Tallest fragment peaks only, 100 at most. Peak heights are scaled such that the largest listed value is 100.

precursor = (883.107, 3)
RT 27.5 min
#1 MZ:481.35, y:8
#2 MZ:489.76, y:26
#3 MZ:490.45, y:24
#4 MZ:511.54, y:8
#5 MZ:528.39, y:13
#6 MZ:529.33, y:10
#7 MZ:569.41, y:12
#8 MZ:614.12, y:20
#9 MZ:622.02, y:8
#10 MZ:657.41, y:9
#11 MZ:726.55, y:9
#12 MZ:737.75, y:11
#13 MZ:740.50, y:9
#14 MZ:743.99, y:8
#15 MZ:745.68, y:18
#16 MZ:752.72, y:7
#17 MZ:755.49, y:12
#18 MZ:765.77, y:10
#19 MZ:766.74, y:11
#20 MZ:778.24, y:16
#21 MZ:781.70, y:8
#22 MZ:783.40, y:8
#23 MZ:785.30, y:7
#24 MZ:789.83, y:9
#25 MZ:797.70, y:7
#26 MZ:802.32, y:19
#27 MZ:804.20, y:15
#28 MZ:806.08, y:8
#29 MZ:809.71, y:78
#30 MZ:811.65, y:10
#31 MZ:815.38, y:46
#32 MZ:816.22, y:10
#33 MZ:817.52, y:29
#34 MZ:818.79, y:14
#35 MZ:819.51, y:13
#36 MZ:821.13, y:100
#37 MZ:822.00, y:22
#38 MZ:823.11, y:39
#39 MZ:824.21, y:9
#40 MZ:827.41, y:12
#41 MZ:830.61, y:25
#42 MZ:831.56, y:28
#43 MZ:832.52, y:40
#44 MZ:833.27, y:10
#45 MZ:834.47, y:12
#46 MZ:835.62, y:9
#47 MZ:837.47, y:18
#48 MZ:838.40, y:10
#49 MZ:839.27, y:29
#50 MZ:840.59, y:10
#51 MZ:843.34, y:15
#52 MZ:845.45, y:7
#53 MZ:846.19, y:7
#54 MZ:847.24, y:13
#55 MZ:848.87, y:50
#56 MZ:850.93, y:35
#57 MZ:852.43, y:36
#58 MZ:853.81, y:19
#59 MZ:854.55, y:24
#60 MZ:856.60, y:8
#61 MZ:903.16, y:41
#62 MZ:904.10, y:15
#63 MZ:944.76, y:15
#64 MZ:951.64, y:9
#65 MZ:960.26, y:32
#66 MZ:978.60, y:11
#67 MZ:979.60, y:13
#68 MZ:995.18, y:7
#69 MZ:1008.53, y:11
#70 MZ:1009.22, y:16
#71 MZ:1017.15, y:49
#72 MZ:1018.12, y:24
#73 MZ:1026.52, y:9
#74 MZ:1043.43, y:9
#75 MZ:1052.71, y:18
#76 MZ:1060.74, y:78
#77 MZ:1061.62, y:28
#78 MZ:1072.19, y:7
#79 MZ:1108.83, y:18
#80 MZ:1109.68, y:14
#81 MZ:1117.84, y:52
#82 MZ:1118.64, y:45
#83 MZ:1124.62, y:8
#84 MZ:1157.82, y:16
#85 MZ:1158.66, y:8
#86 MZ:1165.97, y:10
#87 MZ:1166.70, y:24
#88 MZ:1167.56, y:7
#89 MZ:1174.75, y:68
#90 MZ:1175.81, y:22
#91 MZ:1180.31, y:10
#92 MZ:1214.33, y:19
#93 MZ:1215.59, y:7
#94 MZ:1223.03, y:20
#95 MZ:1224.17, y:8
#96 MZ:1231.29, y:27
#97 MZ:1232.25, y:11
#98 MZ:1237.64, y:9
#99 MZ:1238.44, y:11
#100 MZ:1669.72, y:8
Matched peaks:
y8 978.60
y12^2+ 743.99
y13^2+ 817.52
y15^2+ 903.16
y16^2+ 960.26
y17^2+ 1017.15
y19^2+ 1117.84
y20^2+ 1174.75
y21^2+ 1231.29
y21^3+ 821.13
b8 843.34
b15 1669.72
y4 or b5 528.39
y18^2+ or b19^2+ 1060.74
Match: SVLNNSNNGNFNEQHPPQKPQKR 0.99
Mods: none | Molecular formula: C111H175N39O37 | Monoisotopic mass: 2646.3011 Da | Explained intensity: 27%

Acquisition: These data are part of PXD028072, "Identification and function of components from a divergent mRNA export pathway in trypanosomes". organism=Trypanosoma cruzi Dm28c. Recorded for this sample: strain: Dm28c; genotype: wild type. Enzyme used for proteolysis: trypsin. Instrument for these spectra: LTQ Orbitrap XL ETD. Fragment tolerance: 0.5 m/z.